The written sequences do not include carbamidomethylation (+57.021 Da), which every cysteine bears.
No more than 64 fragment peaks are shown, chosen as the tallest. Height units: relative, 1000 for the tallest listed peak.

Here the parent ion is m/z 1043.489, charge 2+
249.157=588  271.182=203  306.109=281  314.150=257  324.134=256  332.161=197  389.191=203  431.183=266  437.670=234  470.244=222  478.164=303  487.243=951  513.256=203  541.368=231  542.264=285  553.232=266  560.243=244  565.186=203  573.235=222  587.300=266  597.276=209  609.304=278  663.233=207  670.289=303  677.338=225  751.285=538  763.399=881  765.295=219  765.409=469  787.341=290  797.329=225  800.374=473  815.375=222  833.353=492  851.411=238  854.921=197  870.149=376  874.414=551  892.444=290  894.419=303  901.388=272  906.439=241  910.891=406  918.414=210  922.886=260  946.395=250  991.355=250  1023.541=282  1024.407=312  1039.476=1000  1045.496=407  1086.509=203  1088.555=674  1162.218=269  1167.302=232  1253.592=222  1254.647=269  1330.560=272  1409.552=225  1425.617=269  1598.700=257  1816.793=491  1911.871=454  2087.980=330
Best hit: GVIW(diox)SEETLM(ox)EYLENPK
Confidence: weak
Lower-ranked matches: n/a
Fragment annotation: y4 at 487.243, y6 +YL at 763.399, y7 +E at 892.444, y8 +M(ox) at 1039.476, y10 +TL at 1253.592, y13 +SEE at 1598.700, y14 +W(diox) at 1816.793, b7 at 833.353, y7-18 at 874.414, y9-64 at 1088.555, y15-18 at 1911.871, b4-18 at 470.244, int. LM(ox)EY at 553.232

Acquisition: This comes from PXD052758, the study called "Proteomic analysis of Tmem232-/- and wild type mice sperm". Taxonomy: Mus musculus. Cleavage enzyme: trypsin. The mass spectrometer used for acquisition was timsTOF Pro. The software merged each recognised isotope cluster into one peak at charge 1.